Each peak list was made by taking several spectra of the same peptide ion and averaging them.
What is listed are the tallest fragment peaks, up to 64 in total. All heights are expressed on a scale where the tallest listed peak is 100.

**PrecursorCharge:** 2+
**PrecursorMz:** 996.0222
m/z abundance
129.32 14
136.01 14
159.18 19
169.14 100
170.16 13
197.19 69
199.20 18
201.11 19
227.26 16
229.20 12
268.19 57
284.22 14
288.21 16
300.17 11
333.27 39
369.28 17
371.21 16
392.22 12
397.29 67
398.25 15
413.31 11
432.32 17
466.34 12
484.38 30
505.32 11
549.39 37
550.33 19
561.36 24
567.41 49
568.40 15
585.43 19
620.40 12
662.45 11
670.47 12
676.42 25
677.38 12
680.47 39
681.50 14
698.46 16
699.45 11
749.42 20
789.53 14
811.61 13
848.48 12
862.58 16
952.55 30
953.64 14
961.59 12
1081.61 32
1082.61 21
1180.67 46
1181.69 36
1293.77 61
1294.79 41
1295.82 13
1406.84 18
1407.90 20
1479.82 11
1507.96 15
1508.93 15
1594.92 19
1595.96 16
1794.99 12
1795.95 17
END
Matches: {"PVAESTIIVEYIDEVWK": "very strong, 99%"}
Formula: C93H143N19O29
Monoisotopic mass: 1990.0299 Da
Explained intensity: 76%
Cleavages seen: 14 of 16
Protein match: Glutathione transferase GST 23 (Q9FQA3)
Location: 64-80
Fragment assignments: y2 (333.27), y3 (432.32), y4 (561.36), y5 (676.42), y6 (789.53), y7 (952.55), y8 (1081.61), y9 (1180.67), y10 (1293.77), y11 (1406.84), y12 (1507.96), y13 (1594.92), y14++ (862.58), y15 (1794.99), b2 (197.19), b3 (268.19), b4 (397.29), b5 (484.38), b6 (585.43), b7 (698.46), b8 (811.61), b5-H2O (466.34), b6-H2O (567.41), b7-H2O (680.47), a2 (169.14), a4 (369.28), a7 (670.47), immonium Y (136.01), immonium W (159.18), b4 13C (398.25), b6-H2O 13C (568.40), y5 13C (677.38), b7-H2O 13C (681.50), y7 13C (953.64), y8 13C (1082.61), y9 13C (1181.69), y10 13C (1294.79), y11 13C (1407.90), y12 13C (1508.93), y13 13C (1595.96)

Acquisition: The specimen is from Zea mays. Dissociation method: HCD. Fragment masses are of low resolution, good to about 0.5 m/z.